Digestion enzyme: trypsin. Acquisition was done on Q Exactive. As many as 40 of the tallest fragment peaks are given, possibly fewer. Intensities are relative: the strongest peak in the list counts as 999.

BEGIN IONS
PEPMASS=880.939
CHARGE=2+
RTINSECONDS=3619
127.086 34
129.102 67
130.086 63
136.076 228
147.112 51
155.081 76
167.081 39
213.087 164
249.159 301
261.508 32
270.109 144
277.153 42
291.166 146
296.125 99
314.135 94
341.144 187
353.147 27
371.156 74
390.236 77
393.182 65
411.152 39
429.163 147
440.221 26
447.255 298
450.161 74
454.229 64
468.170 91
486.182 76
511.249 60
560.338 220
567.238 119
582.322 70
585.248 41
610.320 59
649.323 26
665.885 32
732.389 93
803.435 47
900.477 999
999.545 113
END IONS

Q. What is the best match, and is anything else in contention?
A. YIGPDTDVPAGDIGVGSK - 99%

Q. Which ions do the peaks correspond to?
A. 900.477 [y10], 249.159 [a2], 447.255 [y5], 136.076 [Y immonium], 560.338 [y6], 341.144 [int. PAGD], 213.087 [int. PD], 429.163 [int. PDTD], 291.166 [y3], 270.109 [int. GPD], 999.545 [y11], 296.125 [int. PDT-H2O], 314.135 [int. PDT], 732.389 [y8], 390.236 [y4], 155.081 [int. GP], 371.156 [int. GPDT], 129.102 [y1-H2O], 454.229 [int. PAGDI], 130.086 [y1-NH3], 511.249 [int. PAGDIG], 147.112 [y1], 803.435 [y9], 277.153 [b2], 127.086 [int. GP-CO]

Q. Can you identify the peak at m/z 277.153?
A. For m/z 277.153, the assignment is b2: the first 2 residues (YI), charge 1+.

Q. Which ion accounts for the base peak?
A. The signal at m/z 900.477 is annotated y10: the last 10 residues (PAGDIGVGSK), charge 1+.